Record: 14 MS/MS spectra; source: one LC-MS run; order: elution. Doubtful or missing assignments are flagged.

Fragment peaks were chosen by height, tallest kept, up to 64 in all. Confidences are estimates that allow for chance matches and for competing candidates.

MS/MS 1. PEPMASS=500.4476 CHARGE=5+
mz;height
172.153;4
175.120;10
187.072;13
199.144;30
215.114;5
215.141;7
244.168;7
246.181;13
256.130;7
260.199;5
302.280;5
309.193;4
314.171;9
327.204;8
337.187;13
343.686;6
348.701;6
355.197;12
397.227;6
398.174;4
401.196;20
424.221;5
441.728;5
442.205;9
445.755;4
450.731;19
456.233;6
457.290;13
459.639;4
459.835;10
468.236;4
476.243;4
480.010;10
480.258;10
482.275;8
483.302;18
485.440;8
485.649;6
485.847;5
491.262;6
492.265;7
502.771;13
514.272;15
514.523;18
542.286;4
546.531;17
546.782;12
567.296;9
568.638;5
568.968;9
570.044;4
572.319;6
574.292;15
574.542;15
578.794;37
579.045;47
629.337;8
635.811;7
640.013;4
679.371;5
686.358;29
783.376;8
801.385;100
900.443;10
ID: GEEEHGRPGHK[Methyl]HEGGPPPGGRPGR
Estimated probability: 15%
Alternative assignments: GEEEHGR[Methyl]PGHKHEGGPPPGGRPGR (prob. 10%); GEE[Methyl]EHGRPGHKHEGGPPPGGRPGR (prob. 5%); GEEE[Methyl]HGRPGHKHEGGPPPGGRPGR (prob. 5%)
Positional isomers that this scan does not fully resolve.
Labelled peaks for the first candidate:
175.120,y1+
348.701,y7++
397.227,y8++
445.755,y9++
502.771,y11++
567.296,y12++
424.221,y13+++
568.638,y17+++
187.072,b2+
398.174,b7++
215.114,y2-NH3+
679.371,y7-NH3+
568.968,y17+++ M+1

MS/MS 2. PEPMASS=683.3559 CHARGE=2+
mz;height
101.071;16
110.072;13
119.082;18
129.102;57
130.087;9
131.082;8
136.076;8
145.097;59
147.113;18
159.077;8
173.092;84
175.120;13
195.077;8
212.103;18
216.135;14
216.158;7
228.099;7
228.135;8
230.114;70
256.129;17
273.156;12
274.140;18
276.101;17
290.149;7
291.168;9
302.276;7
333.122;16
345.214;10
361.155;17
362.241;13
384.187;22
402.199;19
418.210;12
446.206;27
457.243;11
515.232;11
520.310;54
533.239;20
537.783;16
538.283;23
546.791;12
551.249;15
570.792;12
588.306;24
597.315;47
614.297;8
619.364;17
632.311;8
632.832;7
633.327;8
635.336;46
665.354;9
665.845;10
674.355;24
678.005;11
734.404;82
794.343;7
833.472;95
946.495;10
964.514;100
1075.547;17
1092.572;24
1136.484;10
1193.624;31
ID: TATQMVVDGTSKK
Estimated probability: 99%
Chemical formula: C56H100N16O21S | Theoretical neutral mass: 1364.6970 Da | Protein's organism: Ectocarpus siliculosus
Labelled peaks:
147.113,y1+
362.241,y3+
520.310,y5+
635.336,y6+
734.404,y7+
833.472,y8+
964.514,y9+
1092.572,y10+
546.791,y10++
1193.624,y11+
597.315,y11++
632.832,y12++
173.092,b2+
274.140,b3+
402.199,b4+
533.239,b5+
632.311,b6+
129.102,y1-H2O+
130.087,y1-NH3+
345.214,y3-NH3+
946.495,y9-H2O+
1075.547,y10-NH3+
537.783,y10-H2O++
588.306,y11-H2O++
256.129,b3-H2O+
384.187,b4-H2O+
515.232,b5-H2O+
614.297,b6-H2O+
145.097,a2+
674.355,parent-H2O++
131.082,int(GT-CO)
159.077,int(GT)
212.103,int(TQ-H2O)
216.135,int(SK)
230.114,int(TQ)
361.155,int(TQM)
101.071,imm Q

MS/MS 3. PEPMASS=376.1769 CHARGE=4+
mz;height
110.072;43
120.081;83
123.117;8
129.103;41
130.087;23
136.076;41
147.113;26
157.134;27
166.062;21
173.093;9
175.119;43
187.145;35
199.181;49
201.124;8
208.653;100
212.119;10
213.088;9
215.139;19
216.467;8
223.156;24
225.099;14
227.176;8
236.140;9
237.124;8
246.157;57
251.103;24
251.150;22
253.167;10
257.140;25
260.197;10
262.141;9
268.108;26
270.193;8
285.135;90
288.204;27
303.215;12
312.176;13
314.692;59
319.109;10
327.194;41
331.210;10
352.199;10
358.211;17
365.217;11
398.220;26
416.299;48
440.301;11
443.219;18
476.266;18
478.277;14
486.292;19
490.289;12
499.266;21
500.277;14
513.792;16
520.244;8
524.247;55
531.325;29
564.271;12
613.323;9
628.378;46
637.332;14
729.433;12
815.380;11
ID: ALDYSHSN[Deamidated]GIMHR
Estimated probability: 70%
Labelled peaks:
175.119,y1+
312.176,y2+
443.219,y3+
613.323,y5+
815.380,y7+
520.244,y9++
157.134,a2+
110.072,imm H
136.076,imm Y

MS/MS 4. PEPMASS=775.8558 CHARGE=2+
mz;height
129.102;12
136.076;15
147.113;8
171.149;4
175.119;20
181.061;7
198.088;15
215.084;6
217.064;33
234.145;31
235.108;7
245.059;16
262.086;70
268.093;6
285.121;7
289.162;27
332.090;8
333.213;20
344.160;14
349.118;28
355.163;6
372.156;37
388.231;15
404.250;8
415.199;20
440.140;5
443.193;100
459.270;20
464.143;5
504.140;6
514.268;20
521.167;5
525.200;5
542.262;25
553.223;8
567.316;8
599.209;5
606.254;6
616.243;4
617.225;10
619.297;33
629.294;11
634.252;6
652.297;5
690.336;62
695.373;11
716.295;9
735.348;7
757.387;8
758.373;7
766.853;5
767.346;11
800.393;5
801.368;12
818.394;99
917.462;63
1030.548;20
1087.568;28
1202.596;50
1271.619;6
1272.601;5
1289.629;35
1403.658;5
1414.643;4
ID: M[Oxidation]NSN[Deamidated]GLVQAC[Carbamidomethyl]AVNR
Estimated probability: 99%
Chemical formula: C60H103N21O23S2 | Theoretical neutral mass: 1549.6977 Da | Protein's organism: Ectocarpus siliculosus
Labelled peaks:
175.119,y1+
289.162,y2+
388.231,y3+
459.270,y4+
619.297,y5+
690.336,y6+
818.394,y7+
917.462,y8+
1030.548,y9+
1087.568,y10+
1202.596,y11+
1289.629,y12+
262.086,b2+
349.118,b3+
464.143,b4+
521.167,b5+
634.252,b6+
801.368,y7-NH3+
1271.619,y12-H2O+
1272.601,y12-NH3+
198.088,b2-CH4SO+
245.059,b2-NH3+
285.121,b3-CH4SO+
332.090,b3-NH3+
504.140,b5-NH3+
616.243,b6-H2O+
617.225,b6-NH3+
716.295,b7-NH3+
606.254,a6+
766.853,parent-H2O++
767.346,parent-NH3++

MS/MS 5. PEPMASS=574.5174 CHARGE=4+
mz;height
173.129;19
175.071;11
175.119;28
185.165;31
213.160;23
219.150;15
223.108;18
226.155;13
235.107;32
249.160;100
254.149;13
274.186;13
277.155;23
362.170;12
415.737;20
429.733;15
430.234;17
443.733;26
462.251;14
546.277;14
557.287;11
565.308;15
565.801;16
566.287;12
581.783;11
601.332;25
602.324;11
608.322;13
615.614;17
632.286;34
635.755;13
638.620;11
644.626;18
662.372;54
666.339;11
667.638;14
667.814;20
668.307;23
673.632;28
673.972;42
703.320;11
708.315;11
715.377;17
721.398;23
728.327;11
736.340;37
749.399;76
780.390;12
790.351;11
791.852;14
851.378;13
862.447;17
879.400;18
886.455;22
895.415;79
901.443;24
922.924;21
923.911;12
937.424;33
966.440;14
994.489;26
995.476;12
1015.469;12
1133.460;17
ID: LYSSSGTQHGDFEHSSLLC[Propionamide]R
Estimated probability: 75%
Labelled peaks:
175.119,y1+
462.251,y3+
662.372,y5+
749.399,y6+
886.455,y7+
443.733,y7++
581.783,y9++
667.814,y11++
736.340,y12++
879.400,y15++
922.924,y16++
615.614,y16+++
966.440,y17++
644.626,y17+++
673.632,y18+++
277.155,b2+
791.852,y13-NH3++
249.160,a2+
673.972,y18+++ M+1

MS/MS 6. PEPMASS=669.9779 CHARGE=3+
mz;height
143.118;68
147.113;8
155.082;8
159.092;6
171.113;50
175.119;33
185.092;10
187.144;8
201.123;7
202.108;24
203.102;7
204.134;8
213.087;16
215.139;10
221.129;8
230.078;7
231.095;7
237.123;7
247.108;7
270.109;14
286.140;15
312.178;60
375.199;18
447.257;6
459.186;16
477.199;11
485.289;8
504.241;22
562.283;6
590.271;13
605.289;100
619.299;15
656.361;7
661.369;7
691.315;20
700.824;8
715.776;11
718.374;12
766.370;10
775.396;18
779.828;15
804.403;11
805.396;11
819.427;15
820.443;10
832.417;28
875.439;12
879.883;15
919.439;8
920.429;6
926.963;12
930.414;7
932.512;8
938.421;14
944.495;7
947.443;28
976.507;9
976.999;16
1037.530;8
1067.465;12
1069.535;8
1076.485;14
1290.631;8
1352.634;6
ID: ETYTLYGIEGDFGN[Deamidated]KDGK
Estimated probability: 90%
Chemical formula: C89H130N20O33 | Theoretical neutral mass: 2006.9109 Da | Protein's organism: Ectocarpus siliculosus
Labelled peaks:
147.113,y1+
204.134,y2+
447.257,y4+
562.283,y5+
619.299,y6+
766.370,y7+
938.421,y9+
1067.465,y10+
700.824,y13++
231.095,b2+
213.087,b2-H2O+
477.199,b4-H2O+
203.102,a2+

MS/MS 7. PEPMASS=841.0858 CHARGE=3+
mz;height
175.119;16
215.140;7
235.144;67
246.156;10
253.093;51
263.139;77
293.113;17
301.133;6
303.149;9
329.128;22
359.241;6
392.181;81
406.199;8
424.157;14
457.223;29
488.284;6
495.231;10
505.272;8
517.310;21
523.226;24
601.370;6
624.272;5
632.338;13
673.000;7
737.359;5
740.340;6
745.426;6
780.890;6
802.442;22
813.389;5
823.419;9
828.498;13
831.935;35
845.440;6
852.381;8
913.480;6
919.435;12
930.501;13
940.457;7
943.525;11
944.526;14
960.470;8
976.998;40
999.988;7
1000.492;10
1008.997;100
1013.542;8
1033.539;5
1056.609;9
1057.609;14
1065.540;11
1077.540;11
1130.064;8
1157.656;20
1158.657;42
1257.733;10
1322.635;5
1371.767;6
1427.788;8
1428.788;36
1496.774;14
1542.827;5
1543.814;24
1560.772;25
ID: VYELPGC[Propionamide]KPGETVM[Oxidation]QGLDSLAAR
Estimated probability: 70%
Labelled peaks:
175.119,y1+
246.156,y2+
517.310,y5+
632.338,y6+
745.426,y7+
802.442,y8+
930.501,y9+
1077.540,y10+
1560.772,y15+
780.890,y15++
960.470,y18++
1008.997,y19++
1065.540,y20++
1130.064,y21++
263.139,b2+
392.181,b3+
913.480,y9-NH3+
1013.542,y10-CH4SO+
1496.774,y15-CH4SO+
976.998,y19-CH4SO++
999.988,y19-H2O++
1000.492,y19-NH3++
1033.539,y20-CH4SO++
235.144,a2+
293.113,int(YE)
303.149,int(C[Propionamide]K)
329.128,int(PGC[Propionamide])
406.199,int(YEL)
457.223,int(PGC[Propionamide]K)

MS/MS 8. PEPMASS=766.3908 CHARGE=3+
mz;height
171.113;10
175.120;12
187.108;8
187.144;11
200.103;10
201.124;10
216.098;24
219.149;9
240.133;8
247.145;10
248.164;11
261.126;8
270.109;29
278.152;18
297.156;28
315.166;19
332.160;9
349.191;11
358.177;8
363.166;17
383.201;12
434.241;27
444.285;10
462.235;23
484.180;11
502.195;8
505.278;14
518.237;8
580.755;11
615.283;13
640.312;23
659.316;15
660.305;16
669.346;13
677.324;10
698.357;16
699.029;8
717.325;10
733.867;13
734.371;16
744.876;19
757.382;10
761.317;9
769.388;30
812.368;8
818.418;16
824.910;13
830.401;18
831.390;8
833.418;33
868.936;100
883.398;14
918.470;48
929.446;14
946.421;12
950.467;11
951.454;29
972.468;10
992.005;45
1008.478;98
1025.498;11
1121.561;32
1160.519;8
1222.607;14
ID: VSQFVAQAEAQLK[Methyl]AGDYGAAMK
Estimated probability: 90%
Chemical formula: C101H161N27O32S | Theoretical neutral mass: 2296.1522 Da | Protein's organism: Ectocarpus siliculosus
Labelled peaks:
278.152,y2+
349.191,y3+
640.312,y6+
812.368,y8+
883.398,y9+
669.346,y13++
733.867,y14++
769.388,y15++
833.418,y16++
868.936,y17++
918.470,y18++
992.005,y19++
187.108,b2+
315.166,b3+
462.235,b4+
261.126,y2-NH3+
332.160,y3-NH3+
1008.478,y10-NH3+
1121.561,y11-NH3+
824.910,y16-NH3++
297.156,b3-H2O+
434.241,a4+
171.113,int(VA)
200.103,int(AQ)
216.098,int(SQ)
219.149,int(FV-CO)
247.145,int(FV)
363.166,int(SQF)
734.371,y14++ M+1

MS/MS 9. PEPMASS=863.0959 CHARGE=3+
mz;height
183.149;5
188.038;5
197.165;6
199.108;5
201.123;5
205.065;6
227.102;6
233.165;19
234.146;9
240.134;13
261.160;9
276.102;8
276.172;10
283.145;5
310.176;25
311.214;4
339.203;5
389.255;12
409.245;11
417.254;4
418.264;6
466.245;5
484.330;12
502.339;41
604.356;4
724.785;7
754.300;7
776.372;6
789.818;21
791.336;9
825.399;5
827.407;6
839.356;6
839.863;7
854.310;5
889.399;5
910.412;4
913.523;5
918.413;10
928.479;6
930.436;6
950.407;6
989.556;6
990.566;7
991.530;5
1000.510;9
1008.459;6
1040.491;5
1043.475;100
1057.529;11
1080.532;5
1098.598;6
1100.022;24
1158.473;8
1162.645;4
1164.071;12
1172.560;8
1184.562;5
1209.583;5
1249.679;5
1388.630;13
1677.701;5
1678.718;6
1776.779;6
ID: unassigned

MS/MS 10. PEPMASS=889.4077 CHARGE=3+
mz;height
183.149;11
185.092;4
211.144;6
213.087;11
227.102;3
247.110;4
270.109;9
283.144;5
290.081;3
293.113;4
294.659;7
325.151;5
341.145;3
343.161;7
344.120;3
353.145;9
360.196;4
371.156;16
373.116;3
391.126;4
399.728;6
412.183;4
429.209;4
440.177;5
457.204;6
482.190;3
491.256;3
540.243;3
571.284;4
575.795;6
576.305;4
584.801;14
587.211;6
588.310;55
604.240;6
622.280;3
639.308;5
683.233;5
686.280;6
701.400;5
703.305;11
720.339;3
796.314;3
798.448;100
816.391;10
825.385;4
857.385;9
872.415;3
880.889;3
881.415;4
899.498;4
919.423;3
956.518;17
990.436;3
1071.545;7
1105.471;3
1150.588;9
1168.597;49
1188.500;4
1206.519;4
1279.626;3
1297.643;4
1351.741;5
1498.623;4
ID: GGDNIM[Oxidation]VLC[Propionamide]DTYEPDGTPLPTNTR
Estimated probability: 90%
Chemical formula: C111H176N30O42S2 | Theoretical neutral mass: 2665.2000 Da | Protein's organism: Ectocarpus siliculosus
Labelled peaks:
491.256,y4+
588.310,y5+
294.659,y5++
701.400,y6+
798.448,y7+
399.728,y7++
899.498,y8+
956.518,y9+
1071.545,y10+
1168.597,y11+
584.801,y11++
1297.643,y12+
344.120,b4+
457.204,b5+
604.240,b6+
703.305,b7+
816.391,b8+
990.436,b9+
1105.471,b10+
1206.519,b11+
1498.623,b13+
571.284,y5-NH3+
1150.588,y11-H2O+
575.795,y11-H2O++
1279.626,y12-H2O+
440.177,b5-NH3+
540.243,b6-CH4SO+
587.211,b6-NH3+
639.308,b7-CH4SO+
686.280,b7-NH3+
1188.500,b11-H2O+
429.209,a5+
183.149,int(PL-CO)
185.092,int(PD-CO)
211.144,int(PL)
213.087,int(PD)
227.102,int(EP)
247.110,int(M[Oxidation]V)
270.109,int(PDG)
290.081,int(C[Propionamide]D)
293.113,int(YE)
343.161,int(DNI)
360.196,int(IM[Oxidation]V)
371.156,int(PDGT)
373.116,int(C[Propionamide]DT-H2O)
391.126,int(C[Propionamide]DT)

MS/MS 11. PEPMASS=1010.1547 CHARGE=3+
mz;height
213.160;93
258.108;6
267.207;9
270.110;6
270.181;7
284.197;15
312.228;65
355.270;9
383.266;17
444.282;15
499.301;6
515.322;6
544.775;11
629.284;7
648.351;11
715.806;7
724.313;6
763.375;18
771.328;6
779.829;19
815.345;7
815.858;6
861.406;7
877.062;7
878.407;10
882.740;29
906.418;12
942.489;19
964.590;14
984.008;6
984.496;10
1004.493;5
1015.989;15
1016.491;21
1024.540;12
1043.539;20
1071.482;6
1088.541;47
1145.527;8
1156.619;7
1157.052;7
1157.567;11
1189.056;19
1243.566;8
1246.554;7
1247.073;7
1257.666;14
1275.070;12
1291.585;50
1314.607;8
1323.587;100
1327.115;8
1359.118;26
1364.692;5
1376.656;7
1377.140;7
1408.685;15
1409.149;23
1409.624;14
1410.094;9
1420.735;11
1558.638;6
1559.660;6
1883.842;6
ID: VLVAPGDSGSDERGPGGAW[Trp->Kynurenin]QPLDDVIM[Oxidation]GGR
Estimated probability: 35%
Labelled peaks:
648.351,y6+
763.375,y7+
878.407,y8+
1088.541,y10+
544.775,y10++
1015.989,y19++
1145.527,y22++
1189.056,y23++
1246.554,y24++
1275.070,y25++
1323.587,y26++
1359.118,y27++
906.418,y27+++
213.160,b2+
312.228,b3+
383.266,b4+
1024.540,y10-CH4SO+
1157.052,y23-CH4SO++
1327.115,y27-CH4SO++
355.270,a4+
270.110,int(PGD)
284.197,int(LVA)
1016.491,y19++ M+1

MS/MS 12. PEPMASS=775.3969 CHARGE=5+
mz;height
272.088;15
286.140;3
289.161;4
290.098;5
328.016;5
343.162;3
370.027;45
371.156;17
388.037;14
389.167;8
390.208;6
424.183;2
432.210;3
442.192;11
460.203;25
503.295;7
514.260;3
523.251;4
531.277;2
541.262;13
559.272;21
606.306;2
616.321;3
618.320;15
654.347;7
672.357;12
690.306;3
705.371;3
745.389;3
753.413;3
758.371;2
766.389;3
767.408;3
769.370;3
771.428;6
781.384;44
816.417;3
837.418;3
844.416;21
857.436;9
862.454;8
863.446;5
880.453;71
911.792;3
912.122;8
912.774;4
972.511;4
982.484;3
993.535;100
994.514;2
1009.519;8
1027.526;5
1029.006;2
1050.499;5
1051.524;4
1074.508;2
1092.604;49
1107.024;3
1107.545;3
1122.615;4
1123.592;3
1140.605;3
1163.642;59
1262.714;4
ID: ENVVRPANFIYPLFIHEEDFEVEIKPMPGC[Carbamidomethyl]LR[Methyl]
Estimated probability: 35%
Labelled peaks:
616.321,y5+
844.416,y7+
972.511,y8+
1050.499,y17++
1107.024,y18++
857.436,y21+++
911.792,y22+++
343.162,b3+
880.453,b8+
1027.526,b9+
514.260,b9++
1140.605,b10+
862.454,b8-H2O+
863.446,b8-NH3+
1009.519,b9-H2O+
1122.615,b10-H2O+
1123.592,b10-NH3+
912.122,y22+++ M+1

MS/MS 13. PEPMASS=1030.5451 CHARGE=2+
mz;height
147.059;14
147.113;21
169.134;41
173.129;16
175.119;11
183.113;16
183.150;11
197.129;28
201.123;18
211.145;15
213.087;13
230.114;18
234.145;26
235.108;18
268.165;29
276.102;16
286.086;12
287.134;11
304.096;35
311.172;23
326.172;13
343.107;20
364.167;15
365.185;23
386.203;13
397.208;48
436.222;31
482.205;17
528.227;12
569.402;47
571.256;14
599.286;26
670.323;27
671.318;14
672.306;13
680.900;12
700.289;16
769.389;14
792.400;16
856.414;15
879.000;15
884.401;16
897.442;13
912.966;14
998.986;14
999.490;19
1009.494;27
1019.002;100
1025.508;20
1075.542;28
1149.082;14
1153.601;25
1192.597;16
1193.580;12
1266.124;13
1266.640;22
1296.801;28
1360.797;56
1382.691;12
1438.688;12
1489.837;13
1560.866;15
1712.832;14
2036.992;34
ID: E[Methyl]C[Carbamidomethyl]PVAEPYM[Oxidation]ASLLPIVLK
Estimated probability: 40%
Labelled peaks:
147.113,y1+
569.402,y5+
1360.797,y12+
680.900,y12++
1489.837,y13+
1560.866,y14+
879.000,y16++
304.096,b2+
571.256,b5+
1296.801,y12-CH4SO+
286.086,b2-H2O+
482.205,b4-H2O+
276.102,a2+
268.165,int(PVA)
397.208,int(PVAE)

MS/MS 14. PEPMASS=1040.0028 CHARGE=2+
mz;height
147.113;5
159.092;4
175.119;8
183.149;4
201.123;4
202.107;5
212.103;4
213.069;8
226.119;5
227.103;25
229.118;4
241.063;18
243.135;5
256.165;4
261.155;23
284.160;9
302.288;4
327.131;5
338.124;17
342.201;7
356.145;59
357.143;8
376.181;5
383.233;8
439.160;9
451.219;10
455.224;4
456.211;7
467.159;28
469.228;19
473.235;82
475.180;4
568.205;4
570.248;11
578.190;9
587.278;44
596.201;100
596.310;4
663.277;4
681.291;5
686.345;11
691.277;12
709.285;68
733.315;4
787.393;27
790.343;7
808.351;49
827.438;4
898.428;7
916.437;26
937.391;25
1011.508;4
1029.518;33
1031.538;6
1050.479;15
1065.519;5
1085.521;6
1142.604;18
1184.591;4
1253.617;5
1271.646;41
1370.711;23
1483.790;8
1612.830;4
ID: C[Pyro-carbamidomethyl]PPEELVEILETVNPDNK
Estimated probability: 75%
Labelled peaks:
147.113,y1+
261.155,y2+
376.181,y3+
473.235,y4+
587.278,y5+
686.345,y6+
787.393,y7+
916.437,y8+
1029.518,y9+
1142.604,y10+
1271.646,y11+
1370.711,y12+
1483.790,y13+
1612.830,y14+
241.063,b2+
467.159,b4+
596.201,b5+
709.285,b6+
808.351,b7+
937.391,b8+
1050.479,b9+
455.224,y4-H2O+
456.211,y4-NH3+
570.248,y5-NH3+
898.428,y8-H2O+
1011.508,y9-H2O+
578.190,b5-H2O+
691.277,b6-H2O+
790.343,b7-H2O+
213.069,a2+
568.205,a5+
681.291,a6+
201.123,int(TV)
212.103,int(NP)
227.103,int(PE)
229.118,int(VE)
243.135,int(EL)
327.131,int(NPD)
342.201,int(ELV)
356.145,int(PEE)
469.228,int(PEEL)

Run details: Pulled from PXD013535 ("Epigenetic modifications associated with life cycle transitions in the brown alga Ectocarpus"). Organism of origin: Ectocarpus siliculosus. The study surveys histone post-translational modifications in the brown alga Ectocarpus by mass spectrometry of gel-purified histones. It combines this census with ChIP-seq and RNA-seq of sporophyte and gametophyte generations to relate histone marks to generation-biased gene expression. The deposited runs are identification runs. Recorded for this sample: strain: Ec32; material: histones from isolated nuclei; extract: acid-extracted histones, SDS-PAGE gel band, protease digest. The digest was prepared with trypsin. Recorded with HCD fragmentation (instrument: Q Exactive HF-X).